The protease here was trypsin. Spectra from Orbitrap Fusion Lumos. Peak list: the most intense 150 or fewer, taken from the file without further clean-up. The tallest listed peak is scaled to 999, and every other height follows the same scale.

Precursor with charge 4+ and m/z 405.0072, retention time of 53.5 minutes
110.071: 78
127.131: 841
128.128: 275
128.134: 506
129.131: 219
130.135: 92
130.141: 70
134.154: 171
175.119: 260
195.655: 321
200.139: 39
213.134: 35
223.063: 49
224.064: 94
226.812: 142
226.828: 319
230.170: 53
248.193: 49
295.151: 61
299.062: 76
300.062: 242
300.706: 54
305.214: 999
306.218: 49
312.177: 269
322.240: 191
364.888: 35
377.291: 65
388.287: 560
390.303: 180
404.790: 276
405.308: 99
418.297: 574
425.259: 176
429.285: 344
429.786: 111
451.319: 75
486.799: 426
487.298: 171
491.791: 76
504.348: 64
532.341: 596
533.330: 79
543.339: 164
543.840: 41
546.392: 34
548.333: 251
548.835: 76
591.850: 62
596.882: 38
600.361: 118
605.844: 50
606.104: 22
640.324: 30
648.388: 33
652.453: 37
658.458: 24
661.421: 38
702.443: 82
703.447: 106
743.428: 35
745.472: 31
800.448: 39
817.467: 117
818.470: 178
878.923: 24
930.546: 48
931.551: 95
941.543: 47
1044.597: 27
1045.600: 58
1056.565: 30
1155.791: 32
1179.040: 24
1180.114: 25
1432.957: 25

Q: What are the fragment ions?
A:
- 175.119: y1
- 312.177: y2
- 425.259: y3
- 213.134: y3^2
- 429.285: y4^2
- 486.799: y5^2
- 543.339: y6^2
- 600.361: y7^2
- 418.297: b1
- 532.341: b2
- 596.882: b5^2
- 295.151: y2-NH3
- 591.850: y7-NH3^2
- 743.428: b4-NH3
- 390.303: a1
- 504.348: a2
- 546.392: internal-K(tmtpro)I
- 548.333: internal-DK(tmtpro)
- 661.421: internal-LDK(tmtpro)
- 110.071: imm(H)
- 305.214: whole tag
- 127.131: tag reporter
- 128.128: tag reporter
- 128.134: tag reporter
- 129.131: tag reporter
- 130.135: tag reporter
- 130.141: tag reporter
- 134.154: tag reporter
- 306.218: whole tag M+1
- 429.786: y4^2 M+1
- 487.298: y5^2 M+1
- 543.840: y6^2 M+1

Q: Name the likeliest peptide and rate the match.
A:
1. (tmtpro)-INLDK(tmtpro)IHR	99%